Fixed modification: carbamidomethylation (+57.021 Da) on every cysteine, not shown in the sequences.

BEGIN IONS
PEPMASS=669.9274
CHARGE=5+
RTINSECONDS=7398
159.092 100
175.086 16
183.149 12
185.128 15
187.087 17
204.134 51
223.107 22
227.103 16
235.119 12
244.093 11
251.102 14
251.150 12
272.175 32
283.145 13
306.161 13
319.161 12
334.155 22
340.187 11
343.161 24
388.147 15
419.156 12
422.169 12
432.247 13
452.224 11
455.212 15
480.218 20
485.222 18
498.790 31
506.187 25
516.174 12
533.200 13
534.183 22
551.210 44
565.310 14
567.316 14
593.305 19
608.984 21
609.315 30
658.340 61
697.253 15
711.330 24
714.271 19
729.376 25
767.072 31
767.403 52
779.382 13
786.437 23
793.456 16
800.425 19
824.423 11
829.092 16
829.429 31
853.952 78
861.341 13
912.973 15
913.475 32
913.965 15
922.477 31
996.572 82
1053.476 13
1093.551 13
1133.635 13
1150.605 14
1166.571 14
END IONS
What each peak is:
- y2+ +GK, 204.134
- y3+ +D, 319.161
- y4+ +L, 432.247
- y6+ +PE, 658.340
- y7+ +K, 786.437
- y9+ +PI, 996.572
- y9++, 498.790
- y10+ +H, 1133.635
- y10++, 567.316
- y15++, 853.952
- y16++ +H, 922.477
- y19++ +NDL, 1093.551
- y19+++, 729.376
- y20+++ +I, 767.072
- y21+++ +W, 829.092
- b2+ +YS, 251.102
- b4+ +GN, 422.169
- b5+ +E, 551.210
- b6+ +Y, 714.271
- b7+ +F, 861.341
- y16-H2O++, 913.475
- y16-NH3++, 913.965
- b5-H2O+, 533.200
- b5-NH3+, 534.183
- b6-NH3+, 697.253
- a2+, 223.107
- internal PE, 227.103
- internal HP, 235.119
- internal NE, 244.093
- internal LH, 251.150
- internal FW-CO, 306.161
- internal FW, 334.155
- internal PEL, 340.187
- internal IND, 343.161
- internal SGNE, 388.147
- internal PELD, 455.212
- internal NDLH, 480.218
- internal PTMLMH, 711.330
- W immonium, 159.092
- y20+++ 13C, 767.403
- y21+++ 13C, 829.429
Candidates:
* YSGNEYFWINDLHPTMLMHPIKPELDGK	confident
Mods: none
Error: +0.2 ppm
Cleavages seen: 16 of 27
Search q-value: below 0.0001
Precursor neutral mass: 3344.601 Da
Stretches of unproven order: Y1-S2, G3-N4, N10-L12, P14-M18, P20-I21, P23-E24, G27-K28

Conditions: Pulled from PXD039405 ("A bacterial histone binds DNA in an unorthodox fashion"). Sample details: organism: Bdellovibrio bacteriovorus; material: cells; extract: whole cell extract; method: Q Exactive, HCD, 120 min gradient. Peptides were produced with trypsin as the protease. How were the ions fragmented? By HCD.